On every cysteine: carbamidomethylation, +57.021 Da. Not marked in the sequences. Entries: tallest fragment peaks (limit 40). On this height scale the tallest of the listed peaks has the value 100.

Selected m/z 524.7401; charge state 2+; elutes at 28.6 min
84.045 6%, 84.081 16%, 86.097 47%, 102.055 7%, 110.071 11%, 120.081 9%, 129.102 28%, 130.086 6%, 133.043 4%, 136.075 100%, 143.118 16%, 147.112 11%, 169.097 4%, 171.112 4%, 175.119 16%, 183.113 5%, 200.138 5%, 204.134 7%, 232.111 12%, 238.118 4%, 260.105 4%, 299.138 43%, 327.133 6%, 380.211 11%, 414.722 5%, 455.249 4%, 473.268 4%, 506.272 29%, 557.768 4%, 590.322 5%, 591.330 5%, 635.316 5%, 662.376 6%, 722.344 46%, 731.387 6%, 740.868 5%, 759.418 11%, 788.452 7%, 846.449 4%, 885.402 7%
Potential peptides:
1. YYSEPYAR (prob. 0.99)
Molecular formula: C49H65N11O15; Calculated monoisotopic mass: 1047.4662 Da; Precursor error: -0.5 ppm; Matched intensity: 50%; Observed mass: 1047.466 Da; Order not fixed by the main ion series: P5-A7
Assignments:
84.045 6% <imm. E-18>, 84.081 16% <?>, 86.097 47% <?>, 102.055 7% <imm. E>, 110.071 11% <?>, 120.081 9% <?>, 129.102 28% <?>, 130.086 6% <?>, 133.043 4% <?>, 136.075 100% <imm. Y>, 143.118 16% <?>, 147.112 11% <?>, 169.097 4% <?>, 171.112 4% <?>, 175.119 16% <y1>, 183.113 5% <?>, 200.138 5% <?>, 204.134 7% <?>, 232.111 12% <?>, 238.118 4% <?>, 260.105 4% <?>, 299.138 43% <a2>, 327.133 6% <b2>, 380.211 11% <?>, 414.722 5% <?>, 455.249 4% <?>, 473.268 4% <?>, 506.272 29% <y4>, 557.768 4% <?>, 590.322 5% <?>, 591.330 5% <?>, 635.316 5% <y5>, 662.376 6% <?>, 722.344 46% <y6>, 731.387 6% <?>, 740.868 5% <?>, 759.418 11% <?>, 788.452 7% <?>, 846.449 4% <?>, 885.402 7% <y7>

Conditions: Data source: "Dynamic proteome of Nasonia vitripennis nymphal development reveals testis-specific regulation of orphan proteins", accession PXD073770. In terms of species, the sample is from Nasonia vitripennis. Digestion: trypsin. Which instrument? Q Exactive HF.